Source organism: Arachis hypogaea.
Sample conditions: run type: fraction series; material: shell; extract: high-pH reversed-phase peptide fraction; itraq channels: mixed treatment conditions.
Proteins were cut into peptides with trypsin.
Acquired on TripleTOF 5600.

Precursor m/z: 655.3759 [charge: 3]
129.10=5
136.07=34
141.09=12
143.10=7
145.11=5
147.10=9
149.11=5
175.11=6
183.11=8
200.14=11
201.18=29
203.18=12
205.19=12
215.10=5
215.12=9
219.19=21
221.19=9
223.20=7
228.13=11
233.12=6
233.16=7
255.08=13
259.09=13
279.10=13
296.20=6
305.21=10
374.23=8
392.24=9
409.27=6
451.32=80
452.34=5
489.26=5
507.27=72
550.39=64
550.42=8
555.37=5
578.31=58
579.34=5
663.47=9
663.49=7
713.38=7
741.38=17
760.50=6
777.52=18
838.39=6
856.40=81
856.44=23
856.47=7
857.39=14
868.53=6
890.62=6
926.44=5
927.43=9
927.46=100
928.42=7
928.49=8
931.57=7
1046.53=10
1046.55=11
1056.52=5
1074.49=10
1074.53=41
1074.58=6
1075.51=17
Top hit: [iTRAQ8plex]-SDAYDAFLNLVK[iTRAQ8plex], 99%
Mods: an iTRAQ 8-plex tag on the N-terminus and an iTRAQ 8-plex tag on K12 | Chemical formula: C76[13C]14H142N20[15N]2O26 | Monoisotopic mass: 1963.0876 Da | Bond coverage: 11 of 11 | Order not fixed by the main ion series: none
Peaks accounted for: 856.40 (b5+) | 451.32 (y1+) | 507.27 (b2+) | 550.39 (y2+) | 578.31 (b3+) | 777.52 (y4+) | 741.38 (b4+) | 279.10 (internal YD) | 1074.49 (b7+) | 927.43 (b6+) | 663.47 (y3+) | 392.24 (b1+) | 713.38 (a4+) | 760.50 (y4-NH3+) | 838.39 (b5-H2O+) | 489.26 (b2-H2O+)